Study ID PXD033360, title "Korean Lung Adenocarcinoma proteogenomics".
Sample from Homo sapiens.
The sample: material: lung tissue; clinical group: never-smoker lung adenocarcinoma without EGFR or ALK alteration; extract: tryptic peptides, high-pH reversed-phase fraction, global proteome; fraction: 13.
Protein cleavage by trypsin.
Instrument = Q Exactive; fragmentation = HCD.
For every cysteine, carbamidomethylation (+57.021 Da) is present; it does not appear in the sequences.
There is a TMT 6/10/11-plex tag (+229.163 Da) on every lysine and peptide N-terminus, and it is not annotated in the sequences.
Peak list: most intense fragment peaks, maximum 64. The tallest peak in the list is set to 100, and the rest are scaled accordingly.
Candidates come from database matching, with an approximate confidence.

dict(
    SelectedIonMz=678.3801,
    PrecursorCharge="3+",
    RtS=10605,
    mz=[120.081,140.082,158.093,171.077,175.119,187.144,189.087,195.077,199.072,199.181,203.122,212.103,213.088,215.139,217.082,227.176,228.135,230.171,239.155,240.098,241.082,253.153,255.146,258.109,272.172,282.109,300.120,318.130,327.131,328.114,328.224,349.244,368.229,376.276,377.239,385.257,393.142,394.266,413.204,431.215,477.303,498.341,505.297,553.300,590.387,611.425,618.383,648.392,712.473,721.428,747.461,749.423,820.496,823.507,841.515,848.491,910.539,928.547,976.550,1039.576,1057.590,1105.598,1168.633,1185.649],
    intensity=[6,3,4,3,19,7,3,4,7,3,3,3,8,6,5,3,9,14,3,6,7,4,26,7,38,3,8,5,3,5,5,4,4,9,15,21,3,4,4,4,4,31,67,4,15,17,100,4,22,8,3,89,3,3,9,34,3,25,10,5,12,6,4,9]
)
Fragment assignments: 175.12 (y1 +R); 272.17 (y2 +P); 385.26 (y3 +I); 498.34 (y4 +I); 611.43 (y5 +L); 712.47 (y6 +T); 841.52 (y7 +E); 928.55 (y8 +S); 1057.59 (y9 +E); 1185.65 (y10 +Q); 377.24 (b1 +F); 505.30 (b2 +Q); 618.38 (b3 +L); 749.42 (b4 +M); 848.49 (b5 +V); 976.55 (b6 +Q); 1105.60 (b7 +E); 158.09 (y1-NH3); 255.15 (y2-NH3); 368.23 (y3-NH3); 823.51 (y7-H2O); 910.54 (y8-H2O); 1039.58 (y9-H2O); 1168.63 (y10-NH3); 349.24 (a1); 477.30 (a2); 590.39 (a3); 721.43 (a4); 820.50 (a5); 187.14 (int TL-CO); 189.09 (int ES-CO); 199.07 (int ES-H2O); 199.18 (int LI-CO); 215.14 (int TL); 217.08 (int ES); 227.18 (int LI); 228.14 (int VQ); 240.10 (int QE-H2O); 258.11 (int QE); 300.12 (int SET-H2O); 318.13 (int SET); 328.22 (int TLI); 431.22 (int SETL); 120.08 (immonium F); 230.17 (intact tag)
Proposed peptide: FQLMVQESETLIIPR
Chance of being right: 99%
Alternative assignments: none in contention
PTMs: only the fixed ones
Molecular formula: C89[13C]4H154N21[15N]O26S
Monoisotopic mass: 2032.1230 Da
Precursor mass error: -2.2 ppm
Backbone bonds with an ion: 14 of 14
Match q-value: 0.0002
Order taken from the database: none